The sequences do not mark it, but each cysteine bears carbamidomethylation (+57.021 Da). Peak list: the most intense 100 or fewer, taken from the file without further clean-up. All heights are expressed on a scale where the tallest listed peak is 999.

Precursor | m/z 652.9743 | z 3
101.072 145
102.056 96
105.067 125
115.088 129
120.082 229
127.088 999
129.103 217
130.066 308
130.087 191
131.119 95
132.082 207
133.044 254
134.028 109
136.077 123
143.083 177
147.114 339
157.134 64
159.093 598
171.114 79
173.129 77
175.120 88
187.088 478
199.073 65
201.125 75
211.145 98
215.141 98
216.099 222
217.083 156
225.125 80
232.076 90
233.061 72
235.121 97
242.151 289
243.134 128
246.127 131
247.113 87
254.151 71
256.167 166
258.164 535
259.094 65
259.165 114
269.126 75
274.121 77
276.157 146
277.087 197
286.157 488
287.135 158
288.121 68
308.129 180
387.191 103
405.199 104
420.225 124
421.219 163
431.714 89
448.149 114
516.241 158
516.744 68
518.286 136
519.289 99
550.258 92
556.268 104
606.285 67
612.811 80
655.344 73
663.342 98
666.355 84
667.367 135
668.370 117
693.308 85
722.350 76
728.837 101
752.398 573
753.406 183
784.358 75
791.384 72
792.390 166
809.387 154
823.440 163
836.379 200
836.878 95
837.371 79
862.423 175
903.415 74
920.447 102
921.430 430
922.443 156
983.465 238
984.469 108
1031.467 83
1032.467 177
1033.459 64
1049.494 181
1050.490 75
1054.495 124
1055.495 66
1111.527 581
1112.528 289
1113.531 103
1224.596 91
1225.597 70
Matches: {"VWSQ[Deamidated]ACLGACAPHLEEK": "confident"}
Formula: C84H129N23O27S2
Theoretical neutral mass: 1955.8870 Da
Error: +7.2 ppm
Share of listed intensity explained: 45%
Backbone bonds with an ion: 12 of 16
Protein: Xylulose kinase (XYLB, O75191)
Measured neutral mass: 1955.901 Da
Assignments: imm(E) 102.056, y1-H2O 129.103, y2-NH3²⁺ 130.066, y1-NH3 130.087, imm(C(cam)) 133.044, y1 147.114, imm(W) 159.093, internal-LGA 242.151, a2 258.164, a2 iso1 259.165, y2 276.157, b2 286.157, internal-SQ[Deamidated]A 288.121, y3-H2O 387.191, y3 405.199, internal-SQ[Deamidated]AC 448.149, y4 518.286, y10²⁺ 556.268, y11²⁺ 612.811, y5 655.344, y6 752.398, y6 iso1 753.406, y14-NH3²⁺ 784.358, y7 823.440, y15²⁺ 836.379, y15²⁺ iso1 836.878, b8 903.415, y8 983.465, y8 iso1 984.469, y9 1054.495, y9 iso1 1055.495, y10 1111.527, y10 iso1 1112.528, y10 iso2 1113.531, y11 1224.596, y11 iso1 1225.597

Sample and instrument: Sampled organism(s): Homo sapiens. Sample details: method: Q Exactive, LC-MS/MS. Peptides were generated by digestion with trypsin. Fragmentation type: HCD.